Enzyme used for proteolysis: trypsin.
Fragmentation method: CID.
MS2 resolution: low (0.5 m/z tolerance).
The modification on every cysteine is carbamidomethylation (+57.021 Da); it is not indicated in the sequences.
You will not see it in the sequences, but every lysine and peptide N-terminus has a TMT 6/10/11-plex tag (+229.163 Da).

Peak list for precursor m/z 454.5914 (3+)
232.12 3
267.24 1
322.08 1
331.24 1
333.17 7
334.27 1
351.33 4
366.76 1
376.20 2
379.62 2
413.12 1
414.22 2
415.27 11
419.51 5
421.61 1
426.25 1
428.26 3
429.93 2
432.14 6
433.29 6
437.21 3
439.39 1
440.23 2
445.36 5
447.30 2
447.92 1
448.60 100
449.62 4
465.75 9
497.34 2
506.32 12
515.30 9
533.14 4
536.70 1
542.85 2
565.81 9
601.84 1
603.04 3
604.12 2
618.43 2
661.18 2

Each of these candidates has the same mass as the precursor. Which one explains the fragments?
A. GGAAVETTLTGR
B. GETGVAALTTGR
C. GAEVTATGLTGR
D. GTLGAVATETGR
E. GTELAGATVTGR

GTELAGATVTGR (E). The counts of b and y ions that match are 3 for A, 3 for B, 3 for C, 3 for D and 9 for E.

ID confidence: high
Annotation: y2 = 232.12, y3 = 333.17, y4 = 432.14, y5 = 533.14, b7++ = 415.27, b8++ = 465.75, b9++ = 515.30, b10++ = 565.81, b9-H2O++ = 506.32, precursor-H2O+++ = 448.60